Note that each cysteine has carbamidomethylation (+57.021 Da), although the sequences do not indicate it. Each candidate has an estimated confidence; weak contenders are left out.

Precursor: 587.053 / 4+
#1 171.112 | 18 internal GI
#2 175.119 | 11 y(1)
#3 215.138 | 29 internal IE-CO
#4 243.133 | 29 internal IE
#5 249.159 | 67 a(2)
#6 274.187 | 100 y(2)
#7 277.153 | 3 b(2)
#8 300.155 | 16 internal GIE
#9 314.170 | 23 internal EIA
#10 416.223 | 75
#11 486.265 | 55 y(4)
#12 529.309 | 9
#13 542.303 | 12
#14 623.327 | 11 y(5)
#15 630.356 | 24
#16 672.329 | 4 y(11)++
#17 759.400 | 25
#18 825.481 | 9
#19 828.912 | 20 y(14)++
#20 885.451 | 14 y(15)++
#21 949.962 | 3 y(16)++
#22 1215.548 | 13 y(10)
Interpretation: LYGIEIAELKGFDSWHPDVR
Confidence: 95%
PTMs: none | Chemical formula: C109H161N27O31 | Theoretical neutral mass: 2344.1852 Da | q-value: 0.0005 | Source protein: oligopeptidase A (prlC, Q88RN3) | Organism: Pseudomonas putida | Measured neutral mass: 2344.183 Da | Order taken from the database: L1-Y2, G3-I4, A7-L9, G11-W15, P17-D18

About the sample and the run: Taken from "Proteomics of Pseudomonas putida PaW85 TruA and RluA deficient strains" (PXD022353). The sample material stems from Pseudomonas putida KT2440. Conditions of this sample: strain: PaW85 (KT2440 isogenic); material: whole cells; genotype: wild type; medium: M9 glucose + casamino acids; time: mid-log phase. The peptides result from digestion with trypsin. Acquisition was done on LTQ Orbitrap XL.